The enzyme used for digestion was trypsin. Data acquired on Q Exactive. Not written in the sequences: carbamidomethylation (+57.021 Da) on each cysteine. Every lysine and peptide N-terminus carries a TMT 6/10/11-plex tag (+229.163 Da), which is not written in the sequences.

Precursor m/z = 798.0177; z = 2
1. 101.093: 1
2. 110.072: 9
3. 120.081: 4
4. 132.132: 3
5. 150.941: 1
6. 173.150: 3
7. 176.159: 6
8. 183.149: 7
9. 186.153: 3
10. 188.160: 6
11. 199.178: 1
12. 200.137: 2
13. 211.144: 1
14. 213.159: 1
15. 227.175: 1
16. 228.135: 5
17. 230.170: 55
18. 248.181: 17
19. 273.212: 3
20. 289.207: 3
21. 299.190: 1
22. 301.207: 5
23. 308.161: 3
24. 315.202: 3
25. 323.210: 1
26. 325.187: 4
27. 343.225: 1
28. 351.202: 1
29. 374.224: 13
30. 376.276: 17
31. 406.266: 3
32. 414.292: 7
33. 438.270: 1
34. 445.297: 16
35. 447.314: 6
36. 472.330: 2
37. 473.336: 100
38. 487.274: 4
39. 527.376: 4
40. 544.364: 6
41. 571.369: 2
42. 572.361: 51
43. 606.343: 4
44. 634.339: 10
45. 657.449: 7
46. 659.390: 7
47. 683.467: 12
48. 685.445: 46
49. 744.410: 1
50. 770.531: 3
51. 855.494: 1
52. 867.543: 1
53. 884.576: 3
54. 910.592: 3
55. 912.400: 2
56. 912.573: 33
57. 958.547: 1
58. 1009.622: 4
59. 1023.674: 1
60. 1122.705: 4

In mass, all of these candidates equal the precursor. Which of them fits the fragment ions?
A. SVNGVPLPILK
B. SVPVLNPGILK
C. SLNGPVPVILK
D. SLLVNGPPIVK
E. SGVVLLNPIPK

SGVVLLNPIPK (E). Looking at matched b and y ions, we get 1 for A, 1 for B, 1 for C, 1 for D and 10 for E.

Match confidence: 0.99
Peak labels: int PI-CO (183.149), int PI (211.144), int VL (213.159), int LL (227.175), int LN (228.135), cleaved tag (230.170), a1 (289.207), int LNP (325.187), b2 (374.224), y1 (376.276), int LLNP (438.270), a3 (445.297), a4 (544.364), b4 (572.361), a5 (657.449), y4 (683.467), b5 (685.445), a7 (884.576), y6 (910.592), b7 (912.573), b8 (1009.622), y7 (1023.674), b9 (1122.705)